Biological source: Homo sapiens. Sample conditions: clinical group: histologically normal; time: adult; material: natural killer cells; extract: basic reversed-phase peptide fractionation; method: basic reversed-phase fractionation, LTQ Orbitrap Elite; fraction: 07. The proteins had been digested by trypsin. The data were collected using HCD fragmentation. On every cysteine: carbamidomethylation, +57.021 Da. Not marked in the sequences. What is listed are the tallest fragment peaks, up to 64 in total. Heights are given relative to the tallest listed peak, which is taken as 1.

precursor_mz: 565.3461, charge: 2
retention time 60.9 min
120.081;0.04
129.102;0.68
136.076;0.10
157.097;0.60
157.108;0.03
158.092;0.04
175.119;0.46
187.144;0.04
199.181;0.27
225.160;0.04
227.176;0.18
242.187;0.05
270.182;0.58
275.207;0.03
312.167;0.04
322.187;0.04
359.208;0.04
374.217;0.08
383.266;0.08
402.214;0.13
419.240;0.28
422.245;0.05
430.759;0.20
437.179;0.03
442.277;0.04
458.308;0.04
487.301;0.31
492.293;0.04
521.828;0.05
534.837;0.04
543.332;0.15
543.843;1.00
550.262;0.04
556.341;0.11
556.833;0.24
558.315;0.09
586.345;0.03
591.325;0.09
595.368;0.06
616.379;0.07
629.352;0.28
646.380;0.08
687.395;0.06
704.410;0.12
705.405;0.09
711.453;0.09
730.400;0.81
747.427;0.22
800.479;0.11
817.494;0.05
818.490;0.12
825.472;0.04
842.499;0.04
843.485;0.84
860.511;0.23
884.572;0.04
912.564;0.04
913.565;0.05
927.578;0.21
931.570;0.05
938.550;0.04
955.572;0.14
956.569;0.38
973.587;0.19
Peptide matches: {"(carb)-IILTARPFR": "confident, 99%"}
Mods: carbamylation on the N-terminus
Molecular formula: C52H88N16O12
Mass error: +0.8 ppm
Intensity explained: 75%
Bonds covered: 7 of 8
Protein's organism: Homo sapiens
Interpreted peaks:
175.119,y1
322.187,y2
419.240,y3
646.380,y5
747.427,y6
374.217,y6^2
860.511,y7
430.759,y7^2
973.587,y8
487.301,y8^2
157.097,b1
270.182,b2
383.266,b3
711.453,b6
955.572,b8
157.108,y1-18
158.092,y1-17
402.214,y3-17
558.315,y4-17
629.352,y5-17
730.400,y6-17
842.499,y7-18
843.485,y7-17
422.245,y7-17^2
956.569,y8-17
938.550,b8-17
129.102,a1
242.187,a2
927.578,a8
556.341,precursor-18^2
556.833,precursor-17^2
199.181,internal IL-28
227.176,internal IL
442.277,internal LTAR
120.081,imm(F)